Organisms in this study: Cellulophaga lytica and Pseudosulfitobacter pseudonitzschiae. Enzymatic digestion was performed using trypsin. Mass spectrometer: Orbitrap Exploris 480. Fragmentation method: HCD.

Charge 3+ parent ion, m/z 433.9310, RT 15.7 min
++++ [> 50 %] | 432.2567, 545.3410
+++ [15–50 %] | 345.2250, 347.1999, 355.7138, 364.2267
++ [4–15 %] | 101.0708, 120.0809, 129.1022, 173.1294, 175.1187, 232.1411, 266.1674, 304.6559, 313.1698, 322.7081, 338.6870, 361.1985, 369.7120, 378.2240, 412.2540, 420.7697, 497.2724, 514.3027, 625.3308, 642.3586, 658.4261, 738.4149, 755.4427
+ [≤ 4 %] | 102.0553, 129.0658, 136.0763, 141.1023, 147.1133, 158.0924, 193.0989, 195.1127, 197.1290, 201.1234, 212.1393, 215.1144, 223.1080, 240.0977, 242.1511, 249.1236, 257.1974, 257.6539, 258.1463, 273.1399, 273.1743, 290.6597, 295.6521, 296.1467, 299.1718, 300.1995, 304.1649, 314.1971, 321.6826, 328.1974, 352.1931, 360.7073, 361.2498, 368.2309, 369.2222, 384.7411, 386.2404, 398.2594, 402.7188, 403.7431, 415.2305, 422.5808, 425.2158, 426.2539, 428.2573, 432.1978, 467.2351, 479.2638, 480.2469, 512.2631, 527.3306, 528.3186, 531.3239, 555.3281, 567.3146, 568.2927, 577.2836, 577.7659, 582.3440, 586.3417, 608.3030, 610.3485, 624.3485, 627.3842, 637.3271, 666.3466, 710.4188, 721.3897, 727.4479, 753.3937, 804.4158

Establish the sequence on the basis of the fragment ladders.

The precursor has m/z 433.9310 and charge 3+, which gives a neutral mass of 1298.771 Da.

The y series goes from the C-terminus, and its starting value is water plus a proton (19.018):
y1 175.1187: +156.1009 = R
y2 232.1411: +57.0224 = G
y3 345.2250: +113.0839 = L/I
y4 432.2567: +87.0317 = S
y5 545.3410: +113.0843 = L/I
y6 658.4261: +113.0851 = L/I
Subtracting the last y ion from MH+: 641.35 = a stretch of undetermined residues

b ladder as read from the N-terminus, with a proton (1.007) as the base:
b2 257.1974: +256.1901 = possibly K + K
b3 386.2404: +129.0430 = E
b4 514.3027: +128.0623 = Q
b5 642.3586: +128.0559 = Q
b6 755.4427: +113.0841 = L/I

Combined: [gap 256.1901]EQQLLSLGR. These steps give only the mass of each gap. Each L may be isoleucine.

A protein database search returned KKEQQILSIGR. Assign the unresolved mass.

256.1901 = KK (calculated 256.190)
Total: 1298.767 Da calculated, 1298.771 Da from the precursor.

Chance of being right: 0.99
Fragment matches:
101.07 immonium Q
102.06 immonium E
129.10 b2++
158.09 y1-NH3
173.13 internal-LS-CO
175.12 y1
201.12 internal-LS
215.11 y2-NH3
232.14 y2
242.15 internal-QI
257.20 b2
257.65 b4++
258.15 internal-KE
273.17 y5++
313.17 b5-NH3++
321.68 b5++
328.20 y3-NH3
345.23 y3
368.23 b3-H2O
369.22 b6-H2O++
369.71 b6-NH3++
378.22 b6++
384.74 y7-H2O++
386.24 b3
415.23 y4-NH3
426.25 b7-NH3++
428.26 parent-NH3+++
432.26 y4
497.27 b4-NH3
514.30 b4
527.33 y5-H2O
528.32 y5-NH3
545.34 y5
586.34 y10++
624.35 b5-H2O
625.33 b5-NH3
642.36 b5
658.43 y6
727.45 a6
738.41 b6-NH3
755.44 b6